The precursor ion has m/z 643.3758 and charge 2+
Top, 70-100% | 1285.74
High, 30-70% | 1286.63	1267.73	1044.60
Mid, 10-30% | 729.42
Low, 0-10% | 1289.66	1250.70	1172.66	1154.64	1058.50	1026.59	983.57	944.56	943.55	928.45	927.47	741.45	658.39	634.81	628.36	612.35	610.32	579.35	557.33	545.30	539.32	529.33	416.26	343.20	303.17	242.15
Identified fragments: y2 (303.17), y3 (416.26), y4 (545.30), y5 (658.39), y6 (729.42), y7 (943.55), y8 (1044.60), y9 (1172.66), b2 (242.15), b3 (343.20), b4 (557.33), b5 (628.36), b6 (741.45), b8 (983.57), y8-18 (1026.59), y9-18 (1154.64), b4-18 (539.32), a4 (529.33), parent (1285.74)
Call: LQTK[+86.0368]ALELQR
Match probability: 0.90
Mods: hydroxyisobutyrylation on K4 | Formula: C56H100N16O18 | Theoretical neutral mass: 1284.7402 Da | Error: -2.4 ppm | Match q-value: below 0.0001 | Organism: Mus musculus | Measured neutral mass: 1284.737 Da | Order not fixed by the main ion series: Q9-R10

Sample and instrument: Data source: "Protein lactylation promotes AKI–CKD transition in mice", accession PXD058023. The sample comes from Mus musculus. Recorded for this sample: material: kidney. Enzymatic digestion was performed using trypsin. Analysis was carried out on timsTOF Pro. Where isotope peaks gave a fragment's charge, it was converted to its singly charged m/z.